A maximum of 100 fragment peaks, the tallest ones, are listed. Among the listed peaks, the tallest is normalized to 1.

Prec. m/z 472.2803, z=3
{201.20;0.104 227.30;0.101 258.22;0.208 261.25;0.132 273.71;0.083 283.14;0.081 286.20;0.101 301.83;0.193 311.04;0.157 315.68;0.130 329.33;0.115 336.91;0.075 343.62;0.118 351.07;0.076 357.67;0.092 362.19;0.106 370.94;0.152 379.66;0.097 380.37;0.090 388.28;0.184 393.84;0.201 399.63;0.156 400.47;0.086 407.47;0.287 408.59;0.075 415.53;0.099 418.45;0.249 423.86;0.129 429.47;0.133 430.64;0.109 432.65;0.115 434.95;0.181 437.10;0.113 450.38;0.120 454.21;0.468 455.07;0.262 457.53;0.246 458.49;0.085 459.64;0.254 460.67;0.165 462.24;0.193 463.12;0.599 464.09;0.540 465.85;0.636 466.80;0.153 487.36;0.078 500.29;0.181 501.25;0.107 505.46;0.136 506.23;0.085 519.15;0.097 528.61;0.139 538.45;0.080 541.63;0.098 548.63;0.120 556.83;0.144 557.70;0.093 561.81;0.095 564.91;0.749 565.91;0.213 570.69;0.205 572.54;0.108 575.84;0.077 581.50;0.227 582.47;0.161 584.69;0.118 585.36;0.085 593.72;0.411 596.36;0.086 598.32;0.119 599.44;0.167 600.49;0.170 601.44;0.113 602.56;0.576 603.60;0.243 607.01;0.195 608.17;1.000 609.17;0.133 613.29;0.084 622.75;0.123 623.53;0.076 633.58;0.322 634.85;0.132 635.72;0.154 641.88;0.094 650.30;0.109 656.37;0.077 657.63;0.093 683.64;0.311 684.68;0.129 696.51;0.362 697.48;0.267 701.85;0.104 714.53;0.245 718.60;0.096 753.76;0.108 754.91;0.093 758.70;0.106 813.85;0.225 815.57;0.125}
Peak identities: 608.17 is y12++; 602.56 is y5; 407.47 is b9++; 714.53 is b8; 603.60 is y5 13C; 388.28 is y3; 600.49 is b6; 815.57 is y8; 329.33 is b7++; 572.54 is y11++ or a6; 758.70 is y7; 201.20 is b2; 657.63 is b7; 487.36 is b5
Call: SLASQLGGVTILQK [secure]
PTMs: none
Elemental formula: C62H111N17O20
Monoisotopic mass: 1413.8191 Da
Error: -0.0 ppm
Matched intensity: 19%
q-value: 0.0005
Residues the ladder does not order: S1-L2, A3-Q5, T10-I11, L12-K14

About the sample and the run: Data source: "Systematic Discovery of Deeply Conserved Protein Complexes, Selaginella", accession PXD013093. The sample comes from Selaginella moellendorffii. The enzyme used for digestion was trypsin. Measurements were performed with Orbitrap Fusion Lumos as the instrument. Expect fragment mass errors of up to 0.5 m/z.